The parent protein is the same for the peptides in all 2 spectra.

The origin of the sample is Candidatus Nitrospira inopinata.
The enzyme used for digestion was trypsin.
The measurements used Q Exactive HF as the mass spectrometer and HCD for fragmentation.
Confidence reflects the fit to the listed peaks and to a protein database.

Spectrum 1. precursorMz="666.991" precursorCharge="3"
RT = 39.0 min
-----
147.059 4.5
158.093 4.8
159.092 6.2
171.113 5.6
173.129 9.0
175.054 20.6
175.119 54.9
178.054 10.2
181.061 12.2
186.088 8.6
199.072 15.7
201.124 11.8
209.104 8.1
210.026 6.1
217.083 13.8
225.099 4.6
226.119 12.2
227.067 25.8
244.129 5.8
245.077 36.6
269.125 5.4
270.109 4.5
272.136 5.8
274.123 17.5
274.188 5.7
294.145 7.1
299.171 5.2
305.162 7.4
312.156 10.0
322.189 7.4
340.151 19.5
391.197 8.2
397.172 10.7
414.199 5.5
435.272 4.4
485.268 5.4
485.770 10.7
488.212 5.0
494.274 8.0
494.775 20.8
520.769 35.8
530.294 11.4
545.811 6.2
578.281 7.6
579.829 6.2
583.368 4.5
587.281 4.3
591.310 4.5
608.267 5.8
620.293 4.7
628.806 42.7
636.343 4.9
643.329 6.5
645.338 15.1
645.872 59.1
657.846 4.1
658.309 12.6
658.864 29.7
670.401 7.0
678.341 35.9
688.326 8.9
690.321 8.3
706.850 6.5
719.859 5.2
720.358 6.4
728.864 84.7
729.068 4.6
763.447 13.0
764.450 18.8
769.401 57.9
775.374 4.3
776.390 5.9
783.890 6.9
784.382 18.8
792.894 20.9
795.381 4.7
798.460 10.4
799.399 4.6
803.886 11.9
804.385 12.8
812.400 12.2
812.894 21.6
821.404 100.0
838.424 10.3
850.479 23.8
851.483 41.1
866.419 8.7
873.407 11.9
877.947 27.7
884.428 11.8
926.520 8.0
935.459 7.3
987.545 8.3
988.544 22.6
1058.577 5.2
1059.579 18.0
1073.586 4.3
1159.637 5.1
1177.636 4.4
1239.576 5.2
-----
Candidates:
- EDLGQTVTDRN(deam)GNYIFR - 99%
Interpreted peaks: 175.119 = y1, 322.189 = y2, 435.272 = y3, 769.401 = y6, 884.428 = y7, 520.769 = y8²⁺, 578.281 = y9²⁺, 628.806 = y10²⁺, 678.341 = y11²⁺, 728.864 = y12²⁺, 792.894 = y13²⁺, 821.404 = y14²⁺, 877.947 = y15²⁺, 935.459 = y16²⁺, 245.077 = b2, 158.093 = y1-NH3, 305.162 = y2-NH3, 1239.576 = y10-NH3, 620.293 = y10-NH3²⁺, 719.859 = y12-H2O²⁺, 783.890 = y13-H2O²⁺, 784.382 = y13-NH3²⁺, 812.400 = y14-H2O²⁺, 812.894 = y14-NH3²⁺, 227.067 = b2-H2O, 340.151 = b3-H2O, 397.172 = b4-H2O, 217.083 = a2, 171.113 = int. LG, 173.129 = int. TV-CO, 186.088 = int. GQ, 201.124 = int. TV, 272.136 = int. DR, 299.171 = int. LGQ, 391.197 = int. NYI, 414.199 = int. DLGQ, 488.212 = int. TDRN(deam), 720.358 = y12-H2O²⁺+i

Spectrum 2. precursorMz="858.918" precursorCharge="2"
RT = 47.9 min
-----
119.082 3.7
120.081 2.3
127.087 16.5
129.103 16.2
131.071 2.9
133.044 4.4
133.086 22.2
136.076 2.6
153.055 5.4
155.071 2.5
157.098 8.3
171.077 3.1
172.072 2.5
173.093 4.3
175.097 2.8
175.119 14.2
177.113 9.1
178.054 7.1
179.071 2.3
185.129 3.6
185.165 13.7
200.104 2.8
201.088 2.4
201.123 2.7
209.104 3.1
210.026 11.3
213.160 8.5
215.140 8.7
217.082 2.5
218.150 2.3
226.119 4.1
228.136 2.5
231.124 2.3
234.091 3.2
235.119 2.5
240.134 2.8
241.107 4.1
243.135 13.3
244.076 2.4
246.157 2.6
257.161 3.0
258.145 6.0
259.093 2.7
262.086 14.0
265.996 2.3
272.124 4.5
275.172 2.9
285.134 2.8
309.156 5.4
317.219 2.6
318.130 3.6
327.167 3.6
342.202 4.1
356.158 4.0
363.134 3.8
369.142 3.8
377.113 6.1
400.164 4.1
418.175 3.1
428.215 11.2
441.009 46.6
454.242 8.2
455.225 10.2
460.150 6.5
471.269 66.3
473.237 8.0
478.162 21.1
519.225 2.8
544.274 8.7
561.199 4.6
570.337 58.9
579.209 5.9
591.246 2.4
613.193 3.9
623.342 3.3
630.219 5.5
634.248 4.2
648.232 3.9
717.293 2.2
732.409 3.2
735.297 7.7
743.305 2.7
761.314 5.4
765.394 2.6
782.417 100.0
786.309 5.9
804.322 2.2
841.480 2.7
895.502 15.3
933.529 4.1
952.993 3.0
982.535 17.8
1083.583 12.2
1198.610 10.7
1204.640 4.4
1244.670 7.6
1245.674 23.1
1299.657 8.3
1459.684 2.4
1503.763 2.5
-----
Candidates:
- (carb)-ITC(cam)TDTSLPDVPQAR - 90%
Interpreted peaks: 175.119 = y1, 246.157 = y2, 471.269 = y4, 570.337 = y5, 782.417 = y7, 895.502 = y8, 982.535 = y9, 1083.583 = y10, 1198.610 = y11, 1299.657 = y12, 1459.684 = y13, 157.098 = b1, 258.145 = b2, 418.175 = b3, 519.225 = b4, 634.248 = b5, 735.297 = b6, 454.242 = y4-NH3, 765.394 = y7-NH3, 240.134 = b2-H2O, 400.164 = b3-H2O, 717.293 = b6-H2O, 804.322 = b7-H2O, 129.103 = a1, 200.104 = int. QA, 201.123 = int. SL, 217.082 = int. TD, 226.119 = int. PQ, 234.091 = int. TC(cam)-CO, 244.076 = int. TC(cam)-H2O, 262.086 = int. TC(cam), 318.130 = int. TDT, 363.134 = int. TC(cam)T, 377.113 = int. C(cam)TD, 478.162 = int. TC(cam)TD, 133.044 = immonium C(cam)

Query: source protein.
Uncharacterized protein (NITINOP_1582, A0A0S4KTC6).

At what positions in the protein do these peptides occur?
EDLGQTVTDRNGNYIFR (288-304), ITCTDTSLPDVPQAR (402-416).

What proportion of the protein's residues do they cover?
Covered residues: 32/725 (4%).